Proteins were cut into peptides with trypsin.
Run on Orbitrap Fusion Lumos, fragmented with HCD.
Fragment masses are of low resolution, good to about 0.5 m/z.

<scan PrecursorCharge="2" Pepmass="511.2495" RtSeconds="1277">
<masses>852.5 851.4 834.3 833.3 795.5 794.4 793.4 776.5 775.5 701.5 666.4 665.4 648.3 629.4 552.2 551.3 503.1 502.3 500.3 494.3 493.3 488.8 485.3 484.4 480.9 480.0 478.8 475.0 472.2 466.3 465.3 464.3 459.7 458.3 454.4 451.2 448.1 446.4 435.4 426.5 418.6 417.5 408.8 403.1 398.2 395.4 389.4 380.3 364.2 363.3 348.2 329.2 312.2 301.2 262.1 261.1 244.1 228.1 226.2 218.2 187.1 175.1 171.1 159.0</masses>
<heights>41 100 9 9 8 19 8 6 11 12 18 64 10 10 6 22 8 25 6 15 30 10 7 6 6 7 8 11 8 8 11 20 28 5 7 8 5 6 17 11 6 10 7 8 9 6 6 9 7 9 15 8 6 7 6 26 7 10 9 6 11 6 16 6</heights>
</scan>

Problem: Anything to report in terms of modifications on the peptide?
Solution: None to report.

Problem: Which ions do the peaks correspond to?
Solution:
175.1: y1+ +R
363.3: y3+ +TS
464.3: y4+ +T
551.3: y5+ +S
665.4: y6+ +N
794.4: y7+ +E
851.4: y8+ +G
426.5: y8++
171.1: b2+ +GL
228.1: b3+ +G
244.1: y2-H2O+
648.3: y6-NH3+
329.2: a4+
502.3: precursor-H2O++
552.2: y5+ 13C
666.4: y6+ 13C
795.5: y7+ 13C
852.5: y8+ 13C

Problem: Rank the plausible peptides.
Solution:
1) GLGENSTTSR [almost certain]

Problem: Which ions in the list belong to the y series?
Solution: y1, y3, y4, y5, y6, y7 and y8.

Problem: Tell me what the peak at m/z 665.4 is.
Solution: The ion at m/z 665.4 is y6+, corresponding to the last 6 residues (NSTTSR), charge 1+.

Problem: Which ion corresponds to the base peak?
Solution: For m/z 851.4, the assignment is y8+: the last 8 residues (GENSTTSR), charge 1+.

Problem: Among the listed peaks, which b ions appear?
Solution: b2 and b3.